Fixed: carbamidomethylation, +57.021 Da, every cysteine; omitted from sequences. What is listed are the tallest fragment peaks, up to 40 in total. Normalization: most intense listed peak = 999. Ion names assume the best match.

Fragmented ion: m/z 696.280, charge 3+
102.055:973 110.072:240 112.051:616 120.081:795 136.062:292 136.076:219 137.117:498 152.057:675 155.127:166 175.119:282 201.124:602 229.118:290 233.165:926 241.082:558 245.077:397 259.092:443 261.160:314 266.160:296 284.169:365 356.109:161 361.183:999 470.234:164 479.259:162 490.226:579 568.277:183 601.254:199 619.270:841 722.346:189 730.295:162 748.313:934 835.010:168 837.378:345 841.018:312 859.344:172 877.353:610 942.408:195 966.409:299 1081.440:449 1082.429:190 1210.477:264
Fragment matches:
y1 +R 175.12
y3 +GQ[Deamidated] 361.18
y4 +E 490.23
y5 +E 619.27
y6 +E 748.31
y7 +E 877.35
b2 +DL 229.12
b4 +IH 479.26
b6 +DQ 722.35
b7 +D 837.38
b8 +E 966.41
b9 +D 1081.44
b10 +E 1210.48
y5-H2O 601.25
y6-H2O 730.30
y7-H2O 859.34
a2 201.12
int EE-H2O 241.08
int DE 245.08
int EE 259.09
imm E 102.06
imm H 110.07
Best match: DLIHDQDEDEEEEEGQ[Deamidated]R - 0.90
Mods: deamidation on Q16
Elemental formula: C82H123N23O41
Calculated monoisotopic mass: 2085.8247 Da
Bond coverage: 12 of 16
Protein's organism: Homo sapiens
Measured neutral mass: 2085.818 Da
Order taken from the database: D1-L2, I3-H4, D5-Q6, G15-Q16

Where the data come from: The sample comes from Homo sapiens. Proteins were subjected to digestion with trypsin. Fragmentation: HCD.